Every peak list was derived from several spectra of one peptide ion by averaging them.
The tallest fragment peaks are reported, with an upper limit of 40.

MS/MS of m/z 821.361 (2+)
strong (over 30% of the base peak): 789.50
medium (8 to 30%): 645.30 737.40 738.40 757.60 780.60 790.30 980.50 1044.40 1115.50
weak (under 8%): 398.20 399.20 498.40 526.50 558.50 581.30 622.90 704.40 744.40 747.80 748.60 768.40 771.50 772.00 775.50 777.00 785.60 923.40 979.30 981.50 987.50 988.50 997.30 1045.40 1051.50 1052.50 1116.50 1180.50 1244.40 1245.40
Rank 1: M[+15.9949]SYEAGWGVM[+15.9949]VSHR
Probability correct: 99%
Modified residues: oxidation on M1 and oxidation on M10
Chemical formula: C70H104N20O22S2
Protein match: Enolase 1-1 (eno101, P40370)
Annotation: {"399.20": "y3", "498.40": "y4", "645.30": "y5", "744.40": "y6", "987.50": "y8", "1044.40": "y9", "1115.50": "y10", "558.50": "y10^2+", "622.90": "y11^2+", "704.40": "y12^2+", "747.80": "y13^2+", "398.20": "b3", "997.30": "b9", "979.30": "b9-H2O", "988.50": "y8 M+1", "1045.40": "y9 M+1"}

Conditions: Species sampled: Schizosaccharomyces pombe. Acquired with CID fragmentation. The fragment scans are low resolution (about ±0.5 m/z).